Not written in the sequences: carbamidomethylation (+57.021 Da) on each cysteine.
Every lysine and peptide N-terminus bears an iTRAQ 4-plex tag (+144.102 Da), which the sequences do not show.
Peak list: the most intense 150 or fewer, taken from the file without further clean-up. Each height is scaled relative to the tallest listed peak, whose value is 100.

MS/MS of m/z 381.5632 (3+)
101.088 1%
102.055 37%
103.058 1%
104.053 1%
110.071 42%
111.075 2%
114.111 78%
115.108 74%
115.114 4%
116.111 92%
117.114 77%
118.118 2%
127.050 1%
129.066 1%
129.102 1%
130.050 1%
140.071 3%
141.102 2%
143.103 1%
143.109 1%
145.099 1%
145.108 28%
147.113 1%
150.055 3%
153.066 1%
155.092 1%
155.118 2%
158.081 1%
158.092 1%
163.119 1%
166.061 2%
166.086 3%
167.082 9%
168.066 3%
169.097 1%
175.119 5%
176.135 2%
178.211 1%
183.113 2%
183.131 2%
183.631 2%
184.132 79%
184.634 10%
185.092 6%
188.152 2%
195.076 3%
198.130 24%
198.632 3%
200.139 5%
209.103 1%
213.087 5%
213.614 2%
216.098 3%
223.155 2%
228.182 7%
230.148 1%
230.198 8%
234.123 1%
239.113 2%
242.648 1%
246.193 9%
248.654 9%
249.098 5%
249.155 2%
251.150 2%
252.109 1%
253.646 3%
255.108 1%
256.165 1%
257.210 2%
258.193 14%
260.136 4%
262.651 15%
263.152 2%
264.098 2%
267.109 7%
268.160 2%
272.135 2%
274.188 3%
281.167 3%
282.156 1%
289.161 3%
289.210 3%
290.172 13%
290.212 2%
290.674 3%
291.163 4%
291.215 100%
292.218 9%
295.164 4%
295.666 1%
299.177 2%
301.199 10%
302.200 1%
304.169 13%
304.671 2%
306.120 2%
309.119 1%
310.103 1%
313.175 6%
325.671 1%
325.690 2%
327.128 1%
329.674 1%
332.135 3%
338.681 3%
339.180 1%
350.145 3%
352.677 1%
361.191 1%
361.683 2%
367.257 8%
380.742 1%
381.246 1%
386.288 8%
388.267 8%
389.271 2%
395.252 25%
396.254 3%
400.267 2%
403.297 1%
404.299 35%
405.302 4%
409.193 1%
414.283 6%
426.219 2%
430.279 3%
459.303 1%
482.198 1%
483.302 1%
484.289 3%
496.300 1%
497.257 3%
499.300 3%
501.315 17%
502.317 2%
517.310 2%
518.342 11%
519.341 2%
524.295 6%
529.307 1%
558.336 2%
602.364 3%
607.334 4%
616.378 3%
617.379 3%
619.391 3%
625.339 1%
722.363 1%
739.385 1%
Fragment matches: 102.06 [E immonium], 103.06 [E immonium M+1], 110.07 [H immonium], 111.08 [H immonium M+1], 114.11 [reporter ion], 115.11 [reporter ion], 115.11 [reporter ion], 116.11 [reporter ion], 117.11 [reporter ion], 118.12 [reporter ion M+1], 145.11 [tag ion], 198.13 [b2++], 198.63 [b2++ M+1], 216.10 [int. TN], 230.20 [a1+], 239.11 [int. HE-CO], 249.10 [int. HE-H2O], 253.65 [b3-H2O++], 258.19 [b1+], 262.65 [b3++], 263.15 [b3++ M+1], 267.11 [int. HE], 274.19 [y1-NH3+], 291.22 [y1+], 292.22 [y1+ M+1], 304.17 [b4-H2O++], 304.67 [b4-H2O++ M+1], 313.18 [b4++], 361.19 [b5-H2O++], 361.68 [b5-NH3++], 367.26 [a2+], 386.29 [y2-H2O+], 395.25 [b2+], 396.25 [b2+ M+1], 404.30 [y2+], 405.30 [y2+ M+1], 482.20 [int. HETN], 496.30 [a3+], 501.32 [y3-NH3+], 502.32 [y3-NH3+ M+1], 518.34 [y3+], 519.34 [y3+ M+1], 524.30 [b3+], 602.36 [y4-NH3+], 607.33 [b4-H2O+], 619.39 [y4+], 625.34 [b4+], 722.36 [b5-NH3+], 739.39 [b5+]
Proposed peptide: IHETNLK (99%)
Chemical formula: C45[13C]6H87N13[15N]2O14; Theoretical neutral mass: 1141.6699 Da; Error: -1.9 ppm; Matched intensity: 70%; Bonds covered: 6 of 6; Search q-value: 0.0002; Protein match: Aconitate hydratase, mitochondrial (Aco2, Q99KI0); Order not shown by the fragments: none

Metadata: Organism: Mus musculus. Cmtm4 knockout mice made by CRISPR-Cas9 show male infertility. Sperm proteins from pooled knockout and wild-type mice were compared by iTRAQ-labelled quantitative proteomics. Proteins were subjected to digestion with trypsin. Measurements were performed with Q Exactive as the instrument.